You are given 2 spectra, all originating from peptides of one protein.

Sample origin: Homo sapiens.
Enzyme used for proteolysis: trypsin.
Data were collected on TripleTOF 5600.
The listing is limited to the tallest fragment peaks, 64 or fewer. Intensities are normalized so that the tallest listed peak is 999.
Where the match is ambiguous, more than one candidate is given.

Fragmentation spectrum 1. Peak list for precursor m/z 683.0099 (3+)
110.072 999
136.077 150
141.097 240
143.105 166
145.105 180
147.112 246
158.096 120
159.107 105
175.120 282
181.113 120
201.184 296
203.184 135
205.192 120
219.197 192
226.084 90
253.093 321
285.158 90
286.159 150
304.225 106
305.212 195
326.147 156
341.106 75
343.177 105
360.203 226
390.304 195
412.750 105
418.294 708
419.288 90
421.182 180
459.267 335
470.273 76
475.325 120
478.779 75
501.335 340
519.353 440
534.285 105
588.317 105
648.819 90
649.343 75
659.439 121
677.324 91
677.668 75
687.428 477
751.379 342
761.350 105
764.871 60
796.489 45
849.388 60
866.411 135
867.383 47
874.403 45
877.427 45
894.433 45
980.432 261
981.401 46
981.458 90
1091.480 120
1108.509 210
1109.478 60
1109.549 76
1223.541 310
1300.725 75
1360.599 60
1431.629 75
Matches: {"[iTRAQ8plex]-ITPAHDQNDYEVGQR": 0.99}
Fragment matches:
- imm(H), 110.072
- imm(Y), 136.077
- y1-NH3, 158.096
- y1, 175.120
- HD internal, 253.093
- VGQ internal, 285.158
- intact tag, 305.212
- y3-NH3, 343.177
- y3, 360.203
- a1, 390.304
- b5^2+, 412.750
- b1, 418.294
- y4, 459.267
- b6^2+, 470.273
- b2-H2O, 501.335
- b2, 519.353
- b7^2+, 534.285
- y5, 588.317
- b9^2+, 648.819
- a4, 659.439
- p-NH3^3+, 677.324
- b4, 687.428
- y6, 751.379
- y7-NH3, 849.388
- y7, 866.411
- y8, 980.432
- y9-NH3, 1091.480
- y9, 1108.509
- y10, 1223.541
- y11, 1360.599
- y12, 1431.629

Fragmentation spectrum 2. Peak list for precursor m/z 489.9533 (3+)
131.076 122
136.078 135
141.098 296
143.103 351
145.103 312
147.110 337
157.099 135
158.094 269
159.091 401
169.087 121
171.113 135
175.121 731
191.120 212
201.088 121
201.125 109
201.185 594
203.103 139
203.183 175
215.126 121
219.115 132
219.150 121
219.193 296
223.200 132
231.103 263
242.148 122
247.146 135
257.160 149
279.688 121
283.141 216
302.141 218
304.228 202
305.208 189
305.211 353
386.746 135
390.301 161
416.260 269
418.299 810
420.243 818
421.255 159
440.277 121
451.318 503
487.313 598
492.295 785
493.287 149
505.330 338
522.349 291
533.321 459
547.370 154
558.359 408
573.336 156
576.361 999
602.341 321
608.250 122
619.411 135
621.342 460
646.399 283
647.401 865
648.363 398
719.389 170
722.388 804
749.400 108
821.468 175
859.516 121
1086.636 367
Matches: {"[iTRAQ8plex]-LSAAVTEAFVR": 0.99}
Fragment matches:
- y1-NH3, 158.094
- AV internal, 171.113
- y1, 175.121
- AF-CO internal, 191.120
- EA internal, 201.088
- VT internal, 201.125
- AF internal, 219.115
- FV-CO internal, 219.150
- FV internal, 247.146
- y2-NH3, 257.160
- a1, 390.301
- b1, 418.299
- y3, 421.255
- b2-H2O, 487.313
- y4, 492.295
- b2, 505.330
- b3-H2O, 558.359
- b3, 576.361
- a4, 619.411
- y5, 621.342
- b4, 647.401
- y6, 722.388
- y7, 821.468

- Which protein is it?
  Valine--tRNA ligase (VARS1, P26640).

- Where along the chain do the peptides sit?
  LSAAVTEAFVR (451-461), ITPAHDQNDYEVGQR (592-606).

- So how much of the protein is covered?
  The coverage comes to 26 of 1264 residues, or 2%.